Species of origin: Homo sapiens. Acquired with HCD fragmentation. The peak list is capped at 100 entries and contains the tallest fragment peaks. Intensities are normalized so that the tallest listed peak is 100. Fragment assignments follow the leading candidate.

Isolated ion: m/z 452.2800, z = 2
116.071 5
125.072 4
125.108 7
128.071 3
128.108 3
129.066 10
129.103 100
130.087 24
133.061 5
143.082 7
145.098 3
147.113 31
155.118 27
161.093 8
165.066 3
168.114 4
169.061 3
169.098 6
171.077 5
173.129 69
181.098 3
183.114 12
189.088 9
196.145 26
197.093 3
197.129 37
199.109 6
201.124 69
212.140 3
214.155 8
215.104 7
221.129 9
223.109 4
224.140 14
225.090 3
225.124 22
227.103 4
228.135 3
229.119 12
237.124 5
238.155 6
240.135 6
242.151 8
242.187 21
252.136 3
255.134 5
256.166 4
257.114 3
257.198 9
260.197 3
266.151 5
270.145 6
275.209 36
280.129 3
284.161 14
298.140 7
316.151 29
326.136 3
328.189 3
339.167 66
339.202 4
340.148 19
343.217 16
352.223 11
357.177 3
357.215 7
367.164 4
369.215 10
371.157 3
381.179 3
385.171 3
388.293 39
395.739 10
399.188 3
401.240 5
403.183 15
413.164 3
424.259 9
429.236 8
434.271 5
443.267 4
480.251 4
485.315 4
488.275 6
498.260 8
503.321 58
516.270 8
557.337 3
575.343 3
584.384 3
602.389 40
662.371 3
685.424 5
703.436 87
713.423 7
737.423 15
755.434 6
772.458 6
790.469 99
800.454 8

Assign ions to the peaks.
147.11 y_1 +K
275.21 y_2 +K
388.29 y_3 +L
503.32 y_4 +D
602.39 y_5 +V
703.44 y_6 +T
352.22 y_6(2+)
790.47 y_7 +S
395.74 y_7(2+)
201.12 b_2 +LS
401.24 b_4 +TV
516.27 b_5 +D
129.10 y_1-18
130.09 y_1-17
257.20 y_2-18
485.32 y_4-18
584.38 y_5-18
685.42 y_6-18
343.22 y_6-18(2+)
772.46 y_7-18
183.11 b_2-18
284.16 b_3-18
498.26 b_5-18
173.13 a_2
488.28 a_5
161.09 internal ST-28
171.08 internal ST-18
189.09 internal ST
215.10 internal VD
229.12 internal DL
242.19 internal LK
298.14 internal TVD-18
316.15 internal TVD
328.19 internal VDL
357.22 internal DLK
403.18 internal STVD
429.24 internal TVDL

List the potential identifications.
{"LSTVDLKK": "near certain, 99%"}